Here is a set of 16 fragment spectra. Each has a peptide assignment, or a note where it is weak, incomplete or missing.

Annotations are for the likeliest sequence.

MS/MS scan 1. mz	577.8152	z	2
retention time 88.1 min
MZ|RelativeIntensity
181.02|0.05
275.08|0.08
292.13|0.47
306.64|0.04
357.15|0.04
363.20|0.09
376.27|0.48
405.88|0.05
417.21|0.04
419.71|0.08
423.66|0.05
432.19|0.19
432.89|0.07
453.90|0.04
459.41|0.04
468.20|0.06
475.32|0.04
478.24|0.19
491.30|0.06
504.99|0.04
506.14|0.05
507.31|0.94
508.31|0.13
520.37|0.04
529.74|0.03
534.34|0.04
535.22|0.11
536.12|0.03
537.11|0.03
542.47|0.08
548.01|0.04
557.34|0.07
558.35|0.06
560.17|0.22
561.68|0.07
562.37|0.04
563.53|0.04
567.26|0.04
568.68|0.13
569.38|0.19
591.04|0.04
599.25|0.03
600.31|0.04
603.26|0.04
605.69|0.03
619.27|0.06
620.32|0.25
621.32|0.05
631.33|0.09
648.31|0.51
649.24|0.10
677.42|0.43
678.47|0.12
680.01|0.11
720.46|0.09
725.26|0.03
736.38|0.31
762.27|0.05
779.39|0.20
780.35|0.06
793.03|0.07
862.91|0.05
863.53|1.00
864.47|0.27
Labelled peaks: b2-NH3 at 275.08, b2 at 292.13, y1 at 376.27, y5++ at 432.19, b3 at 478.24, y2 at 507.31, y2 M+1 at 508.31, b4 at 535.22, b4 M+1 at 536.12, p-H2O++ at 568.68, y3 at 620.32, y3 M+1 at 621.32, b5-NH3 at 631.33, b5 at 648.31, b5 M+1 at 649.24, y4 at 677.42, y4 M+1 at 678.47, b6-NH3 at 762.27, b6 at 779.39, b6 M+1 at 780.35, y5 at 863.53, y5 M+1 at 864.47
Best hit: YQWGIMK[+229.1629], 0.98
Formula: C52[13C]4H84N11[15N]O12S; Matched intensity: 68%

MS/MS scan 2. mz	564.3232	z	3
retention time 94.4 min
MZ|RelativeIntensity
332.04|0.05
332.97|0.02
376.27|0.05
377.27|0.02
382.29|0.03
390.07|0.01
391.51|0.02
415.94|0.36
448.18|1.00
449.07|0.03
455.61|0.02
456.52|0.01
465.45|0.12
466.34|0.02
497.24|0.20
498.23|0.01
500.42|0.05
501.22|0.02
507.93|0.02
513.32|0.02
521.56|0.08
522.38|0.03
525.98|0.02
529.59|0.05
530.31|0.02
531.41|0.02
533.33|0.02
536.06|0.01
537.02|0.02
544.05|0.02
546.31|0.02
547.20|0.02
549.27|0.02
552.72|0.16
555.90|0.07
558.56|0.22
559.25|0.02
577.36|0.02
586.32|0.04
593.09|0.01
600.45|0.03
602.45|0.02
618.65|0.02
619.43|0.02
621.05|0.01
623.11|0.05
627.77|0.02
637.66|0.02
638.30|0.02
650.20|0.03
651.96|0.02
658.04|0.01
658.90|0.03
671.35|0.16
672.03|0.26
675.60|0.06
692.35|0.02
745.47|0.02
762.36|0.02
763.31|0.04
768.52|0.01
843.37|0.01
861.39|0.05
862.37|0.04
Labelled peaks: b3-H2O at 332.04, y1 at 376.27, y1 M+1 at 377.27, y6+++ or y3++ at 415.94, y7+++ at 448.18, y4++ at 465.45, y8+++ at 497.24, p-H2O+++ at 558.56, y6++ at 623.11, y7++ at 671.35, b7 at 861.39
Best hit: DSFPWEVPK[+229.1629]K[+229.1629], 0.99
Formula: C75[13C]8H125N15[15N]2O20; Matched intensity: 58%

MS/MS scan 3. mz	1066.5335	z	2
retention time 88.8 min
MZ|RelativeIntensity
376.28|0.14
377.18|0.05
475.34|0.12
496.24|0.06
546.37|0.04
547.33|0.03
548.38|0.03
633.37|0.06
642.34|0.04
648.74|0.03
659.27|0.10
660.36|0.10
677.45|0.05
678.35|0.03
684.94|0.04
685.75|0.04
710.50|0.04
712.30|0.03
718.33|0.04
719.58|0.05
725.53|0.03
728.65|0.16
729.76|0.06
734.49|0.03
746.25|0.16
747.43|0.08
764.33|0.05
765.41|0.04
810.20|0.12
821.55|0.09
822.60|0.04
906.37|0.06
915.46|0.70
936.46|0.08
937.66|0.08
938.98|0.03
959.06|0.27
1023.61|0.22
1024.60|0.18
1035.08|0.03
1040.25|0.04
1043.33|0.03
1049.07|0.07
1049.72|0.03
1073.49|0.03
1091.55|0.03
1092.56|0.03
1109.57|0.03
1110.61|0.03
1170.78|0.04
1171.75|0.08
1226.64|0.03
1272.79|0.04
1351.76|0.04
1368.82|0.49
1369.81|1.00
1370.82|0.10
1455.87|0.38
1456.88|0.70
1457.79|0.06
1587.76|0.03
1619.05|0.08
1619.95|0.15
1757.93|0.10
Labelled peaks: y1 at 376.28, y1 M+1 at 377.18, y2 at 475.34, b5-H2O at 496.24, y3 at 546.37, y4 at 633.37, b6-H2O at 659.27, b6 at 677.45, y11++ at 684.94, y12++ at 728.65, y5 at 734.49, b7-H2O at 746.25, b7-H2O M+1 at 747.43, b7 at 764.33, y13++ at 810.20, y6 at 821.55, y6 M+1 at 822.60, y15++ at 915.46, y7 at 936.46, y8 at 1023.61, y8 M+1 at 1024.60, b10-H2O at 1091.55, b10 at 1109.57, y9 at 1170.78, y11-NH3 at 1351.76, y11 at 1368.82, y12 at 1455.87, y13 at 1619.05
Best hit: ESSPLYSPTFSDSTSAVK[+229.1629], 0.99
Formula: C91[13C]4H147N20[15N]O34; Matched intensity: 50%

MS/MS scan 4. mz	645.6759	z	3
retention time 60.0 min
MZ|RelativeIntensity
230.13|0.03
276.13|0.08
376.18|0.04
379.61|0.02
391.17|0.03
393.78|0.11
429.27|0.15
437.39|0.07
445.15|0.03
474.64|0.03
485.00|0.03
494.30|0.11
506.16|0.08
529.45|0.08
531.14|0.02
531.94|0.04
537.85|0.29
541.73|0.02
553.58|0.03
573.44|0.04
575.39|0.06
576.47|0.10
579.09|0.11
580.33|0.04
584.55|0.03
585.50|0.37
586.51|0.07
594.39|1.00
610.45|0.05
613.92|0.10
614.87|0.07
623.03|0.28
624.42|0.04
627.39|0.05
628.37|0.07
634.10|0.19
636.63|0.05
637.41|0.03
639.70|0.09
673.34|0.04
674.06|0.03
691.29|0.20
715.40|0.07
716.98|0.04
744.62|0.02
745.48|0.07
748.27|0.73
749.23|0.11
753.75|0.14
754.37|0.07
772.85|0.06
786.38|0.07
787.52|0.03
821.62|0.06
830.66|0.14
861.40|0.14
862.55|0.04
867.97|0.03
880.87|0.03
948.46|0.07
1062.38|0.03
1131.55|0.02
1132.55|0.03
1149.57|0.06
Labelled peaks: y2 at 276.13, y3 at 391.17, b5++ at 393.78, b2 at 429.27, y9++ at 474.64, b7++ at 494.30, y4 at 506.16, y10++ at 531.94, b8++ at 537.85, y11++ at 575.39, b9-H2O++ at 585.50, b9++ at 594.39, b10-H2O++ at 613.92, b10++ at 623.03, y5 at 634.10, p-H2O+++ at 639.70, y6 at 691.29, b12++ at 715.40, y7 at 748.27, y7 M+1 at 749.23, y14++ at 753.75, b13++ at 772.85, b5 at 786.38, b5 M+1 at 787.52, b14++ at 830.66, y8 at 861.40, y8 M+1 at 862.55, y9 at 948.46, y10 at 1062.38, y11 at 1149.57
Best hit: AK[+229.1629]PFLSNSLGGQDDTR, 0.98
Formula: C80[13C]4H136N23[15N]O28; Matched intensity: 76%

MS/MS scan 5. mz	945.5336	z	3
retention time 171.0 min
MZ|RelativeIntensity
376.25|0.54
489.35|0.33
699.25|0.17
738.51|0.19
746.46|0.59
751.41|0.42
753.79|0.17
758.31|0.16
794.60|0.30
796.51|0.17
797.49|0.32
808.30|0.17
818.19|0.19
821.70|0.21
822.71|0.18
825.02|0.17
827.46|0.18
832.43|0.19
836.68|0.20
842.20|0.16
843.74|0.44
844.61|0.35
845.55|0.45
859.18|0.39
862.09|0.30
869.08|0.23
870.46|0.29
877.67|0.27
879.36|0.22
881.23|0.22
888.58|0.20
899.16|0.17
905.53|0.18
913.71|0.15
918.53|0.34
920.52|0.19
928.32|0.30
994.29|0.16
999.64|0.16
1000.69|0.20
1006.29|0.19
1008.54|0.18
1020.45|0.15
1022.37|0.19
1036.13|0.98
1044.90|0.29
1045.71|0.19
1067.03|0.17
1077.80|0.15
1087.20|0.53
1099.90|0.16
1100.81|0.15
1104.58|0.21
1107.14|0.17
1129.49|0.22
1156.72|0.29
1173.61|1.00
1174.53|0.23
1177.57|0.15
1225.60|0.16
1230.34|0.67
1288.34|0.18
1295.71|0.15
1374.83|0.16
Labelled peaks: y1 at 376.25, y2 at 489.35, b14++ at 738.51, y4 at 746.46, b7 at 751.41, b17++ at 859.18, y6 at 918.53, y17++ at 994.29, b20-H2O++ at 1000.69, b21-H2O++ at 1036.13, y19++ at 1107.14, b23++ at 1173.61, b11 at 1177.57, b24++ at 1230.34, y23-H2O++ at 1288.34
Best hit: LQPGLLEPSELQGLGALEATAWALK[+229.1629], 0.90
Formula: C127[13C]4H213N30[15N]O38; Matched intensity: 37%

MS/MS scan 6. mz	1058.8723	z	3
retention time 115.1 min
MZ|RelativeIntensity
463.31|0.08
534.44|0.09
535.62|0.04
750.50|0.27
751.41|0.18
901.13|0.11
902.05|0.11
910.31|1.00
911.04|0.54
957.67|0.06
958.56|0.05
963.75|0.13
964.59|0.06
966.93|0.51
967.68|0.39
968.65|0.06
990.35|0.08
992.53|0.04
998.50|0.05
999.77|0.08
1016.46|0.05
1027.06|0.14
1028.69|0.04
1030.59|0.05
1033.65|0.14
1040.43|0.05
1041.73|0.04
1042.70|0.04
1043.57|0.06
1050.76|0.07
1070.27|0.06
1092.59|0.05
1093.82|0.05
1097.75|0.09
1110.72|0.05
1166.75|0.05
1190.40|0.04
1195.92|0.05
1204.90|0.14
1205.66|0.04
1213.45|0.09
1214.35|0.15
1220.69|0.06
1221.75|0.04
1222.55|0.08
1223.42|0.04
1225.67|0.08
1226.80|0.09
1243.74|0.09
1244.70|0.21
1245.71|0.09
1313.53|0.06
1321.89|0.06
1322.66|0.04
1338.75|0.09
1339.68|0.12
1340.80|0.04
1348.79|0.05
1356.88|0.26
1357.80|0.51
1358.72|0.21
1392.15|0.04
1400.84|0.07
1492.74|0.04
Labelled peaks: y2 at 463.31, y3 at 534.44, y3 M+1 at 535.62, y5 at 750.50, y15-H2O++ at 901.13, y15++ at 910.31, y16-H2O++ at 957.67, y7 at 963.75, y7 M+1 at 964.59, y16++ at 966.93, b9 at 1043.57, y8 at 1092.59, b20-H2O++ at 1097.75, y20++ at 1166.75, b22++ at 1213.45, y9 at 1220.69, y9 M+1 at 1221.75, b11-H2O at 1225.67, b11 at 1243.74, b12-H2O at 1338.75, b12-NH3 at 1339.68, b12-NH3 M+1 at 1340.80, b12 or b25++ at 1356.88
Best hit: EHEYLGNLSTVLPTEGTLQENVSEASK[+229.1629], 0.90
Formula: C134[13C]4H221N34[15N]O50; Matched intensity: 44%

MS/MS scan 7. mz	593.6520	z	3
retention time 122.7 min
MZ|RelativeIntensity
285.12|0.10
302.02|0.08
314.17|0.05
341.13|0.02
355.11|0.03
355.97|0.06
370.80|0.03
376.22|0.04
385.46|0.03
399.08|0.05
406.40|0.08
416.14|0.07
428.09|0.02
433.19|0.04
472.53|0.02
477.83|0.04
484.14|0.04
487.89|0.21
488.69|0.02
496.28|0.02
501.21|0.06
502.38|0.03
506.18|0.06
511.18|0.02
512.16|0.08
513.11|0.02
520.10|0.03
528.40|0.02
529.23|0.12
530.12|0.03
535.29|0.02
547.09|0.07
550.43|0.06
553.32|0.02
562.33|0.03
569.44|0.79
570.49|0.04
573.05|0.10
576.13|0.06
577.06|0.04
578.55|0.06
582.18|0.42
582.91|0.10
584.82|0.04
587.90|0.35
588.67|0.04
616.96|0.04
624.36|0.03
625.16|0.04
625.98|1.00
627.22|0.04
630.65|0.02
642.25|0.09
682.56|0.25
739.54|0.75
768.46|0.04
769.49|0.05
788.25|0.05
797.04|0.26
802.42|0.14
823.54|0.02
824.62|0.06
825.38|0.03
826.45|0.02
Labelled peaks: b2 at 302.02, y1 at 376.22, b3 at 416.14, y7++ at 487.89, b4 at 529.23, b4 M+1 at 530.12, y8++ at 569.44, p-H2O+++ at 587.90, y9++ at 625.98, b5 at 642.25, y10++ at 682.56, y11++ at 739.54, y12++ at 797.04
Best hit: WDNLIYYALGGHK[+229.1629], 0.99
Formula: C82[13C]4H124N19[15N]O21; Matched intensity: 60%

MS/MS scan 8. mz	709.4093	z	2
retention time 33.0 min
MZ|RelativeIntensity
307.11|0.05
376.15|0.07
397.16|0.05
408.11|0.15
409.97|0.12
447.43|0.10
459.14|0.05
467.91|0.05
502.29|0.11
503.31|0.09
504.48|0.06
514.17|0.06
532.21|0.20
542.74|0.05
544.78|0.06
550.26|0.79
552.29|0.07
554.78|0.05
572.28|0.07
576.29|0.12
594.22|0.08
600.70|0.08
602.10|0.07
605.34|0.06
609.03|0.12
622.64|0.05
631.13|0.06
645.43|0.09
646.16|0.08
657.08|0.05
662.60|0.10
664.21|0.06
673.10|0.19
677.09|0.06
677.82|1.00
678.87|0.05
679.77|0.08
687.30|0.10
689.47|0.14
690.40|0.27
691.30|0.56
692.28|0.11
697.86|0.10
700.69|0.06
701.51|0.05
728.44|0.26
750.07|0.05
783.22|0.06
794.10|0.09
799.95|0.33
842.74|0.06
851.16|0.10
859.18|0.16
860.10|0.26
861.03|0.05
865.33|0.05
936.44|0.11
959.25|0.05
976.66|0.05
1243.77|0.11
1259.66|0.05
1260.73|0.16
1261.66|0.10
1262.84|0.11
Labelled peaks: y10++ at 645.43, b5 at 690.40, y7 at 728.44, b11 at 1243.77
Best hit: GAFGK[+229.1629]PQGTVAR, 0.85
Formula: C60[13C]4H105N18[15N]O17; Matched intensity: 9%

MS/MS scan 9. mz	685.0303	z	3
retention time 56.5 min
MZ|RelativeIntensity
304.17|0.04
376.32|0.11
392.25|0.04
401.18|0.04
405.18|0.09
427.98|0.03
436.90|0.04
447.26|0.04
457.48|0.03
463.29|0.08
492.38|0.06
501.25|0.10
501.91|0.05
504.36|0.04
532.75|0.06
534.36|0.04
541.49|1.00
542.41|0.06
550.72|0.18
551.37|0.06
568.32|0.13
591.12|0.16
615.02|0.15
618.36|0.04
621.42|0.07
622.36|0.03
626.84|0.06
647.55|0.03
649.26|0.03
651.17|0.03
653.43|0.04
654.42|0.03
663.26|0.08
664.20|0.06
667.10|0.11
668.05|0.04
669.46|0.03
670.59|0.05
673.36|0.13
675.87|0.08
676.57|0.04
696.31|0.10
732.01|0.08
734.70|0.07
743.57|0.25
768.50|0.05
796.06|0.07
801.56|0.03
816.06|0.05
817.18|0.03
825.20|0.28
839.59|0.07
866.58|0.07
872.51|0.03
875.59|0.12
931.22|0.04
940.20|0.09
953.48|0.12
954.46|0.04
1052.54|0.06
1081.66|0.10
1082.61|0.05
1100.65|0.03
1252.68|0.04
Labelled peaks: y2 at 304.17, y3 at 405.18, b2 at 457.48, b8++ at 501.25, b9-H2O++ at 541.49, b9++ at 550.72, y4 at 568.32, y9++ at 591.12, b10++ at 615.02, y10++ at 626.84, y11++ at 676.57, y5 at 696.31, b12++ at 743.57, b6 at 801.56, b13++ or y6 at 825.20, b7 at 872.51, b14++ at 875.59, b15++ at 940.20, y7 at 953.48, y7 M+1 at 954.46, y8 at 1052.54, b9 at 1100.65, y10 at 1252.68
Best hit: K[+229.1629]VSASVAEVQEQYTER, 0.85 / [+229.1629]-KVSASVAEVQEQYTER, 0.15
Same sequence; the site is what is uncertain.
Formula: C85[13C]4H146N23[15N]O31; Matched intensity: 58%

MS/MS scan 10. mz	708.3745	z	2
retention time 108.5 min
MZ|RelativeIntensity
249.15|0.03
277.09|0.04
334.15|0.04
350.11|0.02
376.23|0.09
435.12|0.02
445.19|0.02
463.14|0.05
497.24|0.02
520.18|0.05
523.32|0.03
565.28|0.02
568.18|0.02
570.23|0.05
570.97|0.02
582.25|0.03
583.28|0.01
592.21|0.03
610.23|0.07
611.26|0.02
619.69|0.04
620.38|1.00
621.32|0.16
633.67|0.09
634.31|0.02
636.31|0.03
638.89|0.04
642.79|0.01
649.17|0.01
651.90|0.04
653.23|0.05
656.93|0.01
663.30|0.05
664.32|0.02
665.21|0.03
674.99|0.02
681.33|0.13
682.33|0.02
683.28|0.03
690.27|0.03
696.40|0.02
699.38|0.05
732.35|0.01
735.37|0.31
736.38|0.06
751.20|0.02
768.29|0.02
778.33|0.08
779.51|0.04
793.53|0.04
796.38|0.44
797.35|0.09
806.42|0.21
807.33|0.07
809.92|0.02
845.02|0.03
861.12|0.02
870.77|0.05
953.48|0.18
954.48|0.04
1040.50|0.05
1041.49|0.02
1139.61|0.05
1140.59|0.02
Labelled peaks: a2 at 249.15, b2 at 277.09, b3 at 334.15, y1 at 376.23, b4-H2O at 445.19, b4 at 463.14, y2 at 523.32, y8++ at 570.23, a5 at 582.25, b5-H2O at 592.21, b5 at 610.23, b5 M+1 at 611.26, y3 at 620.38, y3 M+1 at 621.32, y9++ at 651.90, b6-H2O at 663.30, b6-H2O M+1 at 664.32, b6 at 681.33, b6 M+1 at 682.33, p-H2O++ at 699.38, y4 at 735.37, y4 M+1 at 736.38, b7-H2O at 778.33, b7-H2O M+1 at 779.51, b7 at 796.38, b7 M+1 at 797.35, y5 at 806.42, y5 M+1 at 807.33, y6 at 953.48, y6 M+1 at 954.48, b9 at 1040.50, b9 M+1 at 1041.49, y8 at 1139.61, y8 M+1 at 1140.59
Best hit: LYGEFADPFK[+229.1629], 0.99
Formula: C66[13C]4H99N12[15N]O18; Matched intensity: 81%

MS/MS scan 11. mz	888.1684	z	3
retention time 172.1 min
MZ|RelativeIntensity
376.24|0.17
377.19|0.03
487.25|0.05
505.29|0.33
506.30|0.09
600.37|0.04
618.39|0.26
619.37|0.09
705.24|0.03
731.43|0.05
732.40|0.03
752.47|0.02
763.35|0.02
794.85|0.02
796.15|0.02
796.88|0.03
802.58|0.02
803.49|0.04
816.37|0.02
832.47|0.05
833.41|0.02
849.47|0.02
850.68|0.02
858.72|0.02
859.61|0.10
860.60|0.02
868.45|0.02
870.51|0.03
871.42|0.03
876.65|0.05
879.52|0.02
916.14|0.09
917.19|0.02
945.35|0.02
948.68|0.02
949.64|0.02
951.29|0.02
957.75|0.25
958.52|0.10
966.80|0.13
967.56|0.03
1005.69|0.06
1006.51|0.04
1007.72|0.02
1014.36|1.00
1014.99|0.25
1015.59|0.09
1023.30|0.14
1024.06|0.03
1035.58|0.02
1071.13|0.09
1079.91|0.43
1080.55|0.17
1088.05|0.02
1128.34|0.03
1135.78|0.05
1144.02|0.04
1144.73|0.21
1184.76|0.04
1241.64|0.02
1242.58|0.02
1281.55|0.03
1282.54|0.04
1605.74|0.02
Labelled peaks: y1 at 376.24, y1 M+1 at 377.19, y2-H2O at 487.25, y2 at 505.29, y2 M+1 at 506.30, y3-H2O at 600.37, y3 at 618.39, y3 M+1 at 619.37, b6 at 705.24, y4 at 731.43, y5 at 832.47, y5 M+1 at 833.41, b15++ at 859.61, b16++ at 916.14, b17-H2O++ at 957.75, b17++ at 966.80, b18-H2O++ at 1014.36, b18++ at 1023.30, b19++ at 1079.91, b20++ at 1144.02, b11 at 1281.55
Best hit: FLESVEGNQNYPLLLLTLLEK[+229.1629], 0.99
Formula: C121[13C]4H201N26[15N]O36; Matched intensity: 64%

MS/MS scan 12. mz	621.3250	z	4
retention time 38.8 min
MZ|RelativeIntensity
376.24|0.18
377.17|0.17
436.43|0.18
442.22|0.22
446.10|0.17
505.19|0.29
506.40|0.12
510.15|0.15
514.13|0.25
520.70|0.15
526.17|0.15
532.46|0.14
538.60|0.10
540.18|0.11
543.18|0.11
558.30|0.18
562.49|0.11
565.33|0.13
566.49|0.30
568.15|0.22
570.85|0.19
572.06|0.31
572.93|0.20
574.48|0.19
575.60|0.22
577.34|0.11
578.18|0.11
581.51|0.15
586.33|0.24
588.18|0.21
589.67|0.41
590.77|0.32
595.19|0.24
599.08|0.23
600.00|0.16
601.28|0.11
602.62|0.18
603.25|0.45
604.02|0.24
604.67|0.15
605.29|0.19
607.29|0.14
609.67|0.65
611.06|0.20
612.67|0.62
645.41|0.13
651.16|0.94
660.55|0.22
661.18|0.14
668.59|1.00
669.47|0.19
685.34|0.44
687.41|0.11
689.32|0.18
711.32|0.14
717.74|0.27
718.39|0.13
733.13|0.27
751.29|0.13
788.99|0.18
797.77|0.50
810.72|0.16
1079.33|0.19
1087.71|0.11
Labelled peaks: y1 at 376.24, y2 at 505.19, b8++ at 574.48, y10+++ at 651.16, y7++ at 668.59, y8++ at 733.13, y9++ at 797.77, b10++ at 810.72
Best hit: SDESIK[+229.1629]EEDK[+229.1629]DQDEK[+229.1629], 0.98
Formula: C95[13C]12H175N22[15N]3O41; Matched intensity: 23%

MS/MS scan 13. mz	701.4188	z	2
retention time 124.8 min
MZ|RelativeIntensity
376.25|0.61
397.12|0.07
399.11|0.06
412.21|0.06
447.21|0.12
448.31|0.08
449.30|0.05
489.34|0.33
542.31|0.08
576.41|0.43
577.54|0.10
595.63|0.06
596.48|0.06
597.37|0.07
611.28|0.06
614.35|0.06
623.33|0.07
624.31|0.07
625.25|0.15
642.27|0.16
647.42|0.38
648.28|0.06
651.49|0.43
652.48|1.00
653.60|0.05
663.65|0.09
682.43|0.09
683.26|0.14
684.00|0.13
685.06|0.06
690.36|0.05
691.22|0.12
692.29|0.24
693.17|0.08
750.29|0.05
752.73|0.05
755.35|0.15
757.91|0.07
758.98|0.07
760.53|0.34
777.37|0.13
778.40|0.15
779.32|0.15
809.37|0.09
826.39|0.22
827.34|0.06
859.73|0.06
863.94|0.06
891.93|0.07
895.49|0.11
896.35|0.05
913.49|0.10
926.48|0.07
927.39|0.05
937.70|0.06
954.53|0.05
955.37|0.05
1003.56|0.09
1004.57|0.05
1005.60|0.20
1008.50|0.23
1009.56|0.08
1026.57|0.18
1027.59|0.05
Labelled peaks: y1 at 376.25, b3-NH3 at 397.12, y2 at 489.34, y3 at 576.41, y3 M+1 at 577.54, a5 at 614.35, b5-NH3 at 625.25, b5 at 642.27, y4 at 647.42, y4 M+1 at 648.28, p-H2O++ at 692.29, b6 at 755.35, y5 at 760.53, b7-NH3 at 809.37, b7 at 826.39, b7 M+1 at 827.34, b8-H2O at 895.49, b8 at 913.49, b9-H2O at 1008.50, b9 at 1026.57, b9 M+1 at 1027.59
Best hit: LWNEVLASLK[+229.1629], 0.99
Formula: C63[13C]4H109N14[15N]O17; Matched intensity: 47%

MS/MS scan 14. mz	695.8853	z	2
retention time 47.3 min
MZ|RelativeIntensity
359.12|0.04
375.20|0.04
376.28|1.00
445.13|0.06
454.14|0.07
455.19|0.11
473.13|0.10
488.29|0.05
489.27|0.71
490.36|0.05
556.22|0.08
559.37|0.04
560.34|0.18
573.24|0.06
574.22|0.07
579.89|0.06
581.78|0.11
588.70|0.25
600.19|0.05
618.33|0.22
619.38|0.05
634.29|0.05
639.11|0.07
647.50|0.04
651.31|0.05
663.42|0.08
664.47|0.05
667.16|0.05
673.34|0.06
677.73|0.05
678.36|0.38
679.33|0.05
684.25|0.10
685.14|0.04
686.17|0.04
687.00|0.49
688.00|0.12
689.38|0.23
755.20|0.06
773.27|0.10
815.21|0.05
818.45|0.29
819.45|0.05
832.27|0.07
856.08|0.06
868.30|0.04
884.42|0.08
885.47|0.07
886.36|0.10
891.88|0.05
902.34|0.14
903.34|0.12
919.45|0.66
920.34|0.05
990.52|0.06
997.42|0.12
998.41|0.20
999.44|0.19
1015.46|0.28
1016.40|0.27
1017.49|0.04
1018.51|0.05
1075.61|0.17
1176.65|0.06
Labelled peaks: y1-NH3 at 359.12, y1 at 376.28, b5-H2O at 454.14, y2 at 489.27, y2 M+1 at 490.36, b6 at 573.24, y9++ at 581.78, y3 at 618.33, y3 M+1 at 619.38, b7-H2O at 684.25, b7-H2O M+1 at 685.14, p-H2O++ at 687.00, y4 at 689.38, b8-H2O at 755.20, b8 at 773.27, y5 at 818.45, y5 M+1 at 819.45, b9-H2O at 884.42, b9 at 902.34, y6 at 919.45, y6 M+1 at 920.34, y7 at 990.52, b10-H2O at 997.42, b10 at 1015.46
Best hit: VETAATEAELK[+229.1629], 0.99
Formula: C57[13C]4H104N13[15N]O22; Matched intensity: 58%

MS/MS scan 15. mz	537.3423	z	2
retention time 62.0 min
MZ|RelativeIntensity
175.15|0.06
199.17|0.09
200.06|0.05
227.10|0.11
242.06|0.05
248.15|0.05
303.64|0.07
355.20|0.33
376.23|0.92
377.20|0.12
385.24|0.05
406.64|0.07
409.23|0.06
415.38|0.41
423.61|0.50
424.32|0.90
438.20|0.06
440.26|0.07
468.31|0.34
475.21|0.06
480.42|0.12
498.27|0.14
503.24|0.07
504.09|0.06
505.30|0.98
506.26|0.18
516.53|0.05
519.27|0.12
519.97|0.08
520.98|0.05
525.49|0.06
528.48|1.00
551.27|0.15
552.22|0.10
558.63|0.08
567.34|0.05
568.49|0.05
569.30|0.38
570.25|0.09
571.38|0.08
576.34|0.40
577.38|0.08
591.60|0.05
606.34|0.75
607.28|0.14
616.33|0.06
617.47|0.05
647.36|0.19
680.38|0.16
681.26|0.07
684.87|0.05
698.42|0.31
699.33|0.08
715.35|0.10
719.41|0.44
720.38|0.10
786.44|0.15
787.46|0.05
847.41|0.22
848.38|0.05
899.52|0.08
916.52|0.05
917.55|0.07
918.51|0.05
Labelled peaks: a2 at 199.17, b2 at 227.10, y1 at 376.23, y1 M+1 at 377.20, b4-H2O at 409.23, y6++ at 424.32, b5 at 498.27, y2 at 505.30, y2 M+1 at 506.26, p-H2O++ at 528.48, b6-H2O at 551.27, b6 at 569.30, b6 M+1 at 570.25, y3 at 576.34, y3 M+1 at 577.38, y4 at 647.36, b7-H2O at 680.38, b7-H2O M+1 at 681.26, b7 at 698.42, b7 M+1 at 699.33, y6 at 847.41, y6 M+1 at 848.38
Best hit: ILSLAAEK[+229.1629], 0.99
Formula: C46[13C]4H89N10[15N]O14; Matched intensity: 56%

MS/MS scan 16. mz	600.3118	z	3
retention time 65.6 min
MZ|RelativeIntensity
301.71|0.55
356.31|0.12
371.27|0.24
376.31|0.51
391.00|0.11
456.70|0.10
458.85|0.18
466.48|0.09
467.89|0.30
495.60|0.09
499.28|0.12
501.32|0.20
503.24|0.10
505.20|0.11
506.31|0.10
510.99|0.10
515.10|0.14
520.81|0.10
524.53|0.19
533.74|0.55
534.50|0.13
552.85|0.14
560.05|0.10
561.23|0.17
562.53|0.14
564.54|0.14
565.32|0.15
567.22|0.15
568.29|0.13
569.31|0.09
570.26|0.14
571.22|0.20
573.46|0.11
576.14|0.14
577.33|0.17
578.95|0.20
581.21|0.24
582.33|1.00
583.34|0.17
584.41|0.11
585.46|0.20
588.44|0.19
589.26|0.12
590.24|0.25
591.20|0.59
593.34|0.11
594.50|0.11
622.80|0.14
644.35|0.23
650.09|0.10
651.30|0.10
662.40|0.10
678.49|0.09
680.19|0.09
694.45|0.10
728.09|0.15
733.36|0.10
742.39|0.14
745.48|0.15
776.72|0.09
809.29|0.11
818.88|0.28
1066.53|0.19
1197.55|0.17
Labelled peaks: y3++ at 301.71, y1 at 376.31, y2 at 505.20, b9++ at 533.74, b5-H2O at 577.33, y4 at 733.36, b7 at 809.29, b9 at 1066.53, b10 at 1197.55
Best hit: DHQTITIQEMPEK[+229.1629], 0.75

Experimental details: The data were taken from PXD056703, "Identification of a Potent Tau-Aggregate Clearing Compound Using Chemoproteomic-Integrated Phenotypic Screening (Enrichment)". The sample derives from Homo sapiens. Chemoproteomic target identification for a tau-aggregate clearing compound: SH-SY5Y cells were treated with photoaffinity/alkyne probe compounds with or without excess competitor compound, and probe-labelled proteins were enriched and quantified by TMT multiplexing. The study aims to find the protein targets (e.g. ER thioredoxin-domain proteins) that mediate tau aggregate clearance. Experimental condition: strain: SH-SY5Y; material: cell lysate; extract: streptavidin enrichment of probe-labelled proteins. The protein sample was treated with trypsin for digestion. The mass spectrometer used was Orbitrap Fusion Lumos, with CID as the fragmentation method. Fragment tolerance: 0.5 m/z.